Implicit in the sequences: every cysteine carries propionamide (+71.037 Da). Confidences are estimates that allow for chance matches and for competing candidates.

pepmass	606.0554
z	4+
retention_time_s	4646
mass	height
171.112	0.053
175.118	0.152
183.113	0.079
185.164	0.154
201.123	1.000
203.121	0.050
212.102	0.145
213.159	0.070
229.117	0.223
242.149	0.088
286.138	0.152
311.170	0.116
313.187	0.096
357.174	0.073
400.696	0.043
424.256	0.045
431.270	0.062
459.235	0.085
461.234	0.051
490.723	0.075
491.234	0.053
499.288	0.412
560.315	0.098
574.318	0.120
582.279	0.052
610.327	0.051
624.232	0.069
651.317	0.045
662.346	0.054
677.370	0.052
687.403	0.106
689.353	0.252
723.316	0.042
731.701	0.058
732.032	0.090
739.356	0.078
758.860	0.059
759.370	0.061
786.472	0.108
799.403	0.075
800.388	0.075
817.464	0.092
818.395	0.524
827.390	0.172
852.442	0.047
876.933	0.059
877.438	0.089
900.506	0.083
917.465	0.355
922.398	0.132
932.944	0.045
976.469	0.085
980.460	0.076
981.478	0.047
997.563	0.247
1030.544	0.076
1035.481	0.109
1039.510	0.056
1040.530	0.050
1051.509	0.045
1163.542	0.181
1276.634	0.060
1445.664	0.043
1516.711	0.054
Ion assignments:
175.118  y(1) +R
431.270  y(3) +QK
560.315  y(4) +E
689.353  y(5) +E
818.395  y(6) +E
917.465  y(7) +V
459.235  y(7)(2+)
1030.544  y(8) +I
1445.664  y(12)
1516.711  y(13) +A
758.860  y(13)(2+)
827.390  y(14)(2+) +H
876.933  y(15)(2+) +V
976.469  y(17)(2+) +AQ
651.317  y(17)(3+)
731.701  y(20)(3+) +GAL
229.117  b(2) +DL
286.138  b(3) +G
357.174  b(4) +A
1276.634  b(13)
800.388  y(6)-H2O
400.696  y(6)-H2O(2+)
201.123  a(2)
171.112  LG internal
242.149  LGA internal
313.187  LAQ internal
732.032  y(20)(3+) isotope
877.438  y(15)(2+) isotope
Match: DLGALAQVHAENGDIVEEEQKR - 0.99
Modified residues: none
Molecular formula: C101H165N31O38
Monoisotopic mass: 2420.1932 Da
Mass error: -0.3 ppm
Share of listed intensity explained: 56%
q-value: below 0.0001
Protein match: Dihydropyrimidinase-related protein 4 (DPYSL4, O14531)
Protein positions: 190-211
Organism: Homo sapiens
Order taken from the database: D1-L2, A6-Q7, E11-G13, Q20-K21
Further peaks fit a co-eluting peptide: IVPNVLLEQGK (2+, m/z 605.36): b(2) 213.159, b(4) 424.256, y(4) 461.234, y(5) 574.318, y(6) 687.403, y(7) 786.472, y(8) 900.506, y(9) 997.563

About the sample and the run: In terms of species, the sample is from Homo sapiens. Sample details: material: brain tissue, Brodmann area 39; extract: sarkosyl-insoluble fraction; clinical group: corticobasal degeneration. The proteins were cleaved with trypsin. The peptide ions were fragmented by HCD; the mass spectrometer was Q Exactive HF.